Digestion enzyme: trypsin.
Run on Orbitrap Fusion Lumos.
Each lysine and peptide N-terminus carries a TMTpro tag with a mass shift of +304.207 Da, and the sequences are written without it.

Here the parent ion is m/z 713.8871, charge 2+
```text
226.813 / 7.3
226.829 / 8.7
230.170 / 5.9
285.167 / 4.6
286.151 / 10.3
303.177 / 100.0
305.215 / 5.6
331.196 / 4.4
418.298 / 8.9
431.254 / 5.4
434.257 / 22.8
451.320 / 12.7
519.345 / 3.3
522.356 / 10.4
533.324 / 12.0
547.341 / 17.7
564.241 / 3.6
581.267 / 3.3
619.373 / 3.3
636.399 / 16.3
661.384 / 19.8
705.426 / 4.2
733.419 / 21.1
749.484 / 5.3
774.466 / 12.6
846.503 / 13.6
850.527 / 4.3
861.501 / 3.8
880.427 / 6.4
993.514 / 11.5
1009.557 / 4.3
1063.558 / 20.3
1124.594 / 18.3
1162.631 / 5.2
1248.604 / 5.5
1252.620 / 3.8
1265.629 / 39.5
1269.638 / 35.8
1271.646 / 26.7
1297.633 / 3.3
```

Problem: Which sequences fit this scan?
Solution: EIWIYDQR
Posterior probability: 99%

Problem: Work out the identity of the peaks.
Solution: 303.177 -> y2, 434.257 -> b1, 733.419 -> b3, 1124.594 -> b6, 547.341 -> b2, 846.503 -> b4, 993.514 -> y7, 286.151 -> y2-17, 880.427 -> y6, 305.215 -> tag ion, 285.167 -> y2-18, 705.426 -> a3, 564.241 -> y4-17, 581.267 -> y4, 519.345 -> a2
Probably co-isolated: IDQLSSDVQTLNAK, 3+, precursor 714.07. Ions: 451.320 -> y1, 522.356 -> y2, 533.324 -> b2, 636.399 -> y3, 661.384 -> b3, 749.484 -> y4, 774.466 -> b4, 850.527 -> y5, 861.501 -> b5, 1063.558 -> b7, 1162.631 -> b8